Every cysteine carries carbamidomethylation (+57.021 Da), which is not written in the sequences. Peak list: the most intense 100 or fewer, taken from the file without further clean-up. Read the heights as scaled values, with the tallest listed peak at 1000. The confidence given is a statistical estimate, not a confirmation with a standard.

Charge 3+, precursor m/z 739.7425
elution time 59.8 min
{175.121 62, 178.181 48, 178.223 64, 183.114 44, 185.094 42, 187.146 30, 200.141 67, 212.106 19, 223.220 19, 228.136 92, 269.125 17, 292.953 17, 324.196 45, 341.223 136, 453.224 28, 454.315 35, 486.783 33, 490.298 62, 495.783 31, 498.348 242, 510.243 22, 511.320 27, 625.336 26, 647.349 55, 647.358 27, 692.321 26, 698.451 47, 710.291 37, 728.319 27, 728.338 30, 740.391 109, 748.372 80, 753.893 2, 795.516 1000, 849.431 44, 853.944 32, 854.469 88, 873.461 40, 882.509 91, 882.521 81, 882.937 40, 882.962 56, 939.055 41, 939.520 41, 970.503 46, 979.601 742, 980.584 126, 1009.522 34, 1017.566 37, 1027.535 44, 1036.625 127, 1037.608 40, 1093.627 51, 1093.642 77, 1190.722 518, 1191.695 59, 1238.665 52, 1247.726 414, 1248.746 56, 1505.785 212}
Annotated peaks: y1 at 175.121 | int(PS) at 185.094 | a2 at 200.141 | int(GPG) at 212.106 | b2 at 228.136 | int(GPGG) at 269.125 | b3-17 at 324.196 | b3 at 341.223 | b4 at 454.315 | y9^2 at 490.298 | y4 at 498.348 | b5 at 511.320 | y6 at 698.451 | y7 at 795.516 | y18^2 at 853.944 | y19-18^2 at 873.461 | b10 at 970.503 | y9 at 979.601 | b11-18 at 1009.522 | b11 at 1027.535 | y10 at 1036.625 | y11 at 1093.642 | y12 at 1190.722 | y13 at 1247.726
Call: QVLLGPGSAM(ox)GPGGPSPSLPLIR
Certainty: 0.98
Intensity explained: 68% | Cleavages seen: 13 of 22 | Organism: Drosophila melanogaster | Observed mass: 2216.206 Da | Order not shown by the fragments: Q1-V2, P6-M10, P15-S16, S18-L19, P20-I22

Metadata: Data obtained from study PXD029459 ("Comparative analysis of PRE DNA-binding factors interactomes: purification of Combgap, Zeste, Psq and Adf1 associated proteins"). Sample: Drosophila melanogaster. Sample conditions: strain: S2 cells; material: nuclear extract; extract: immunoprecipitation eluate. Protease for the digest: trypsin. Instrument for these spectra: Orbitrap Fusion Lumos.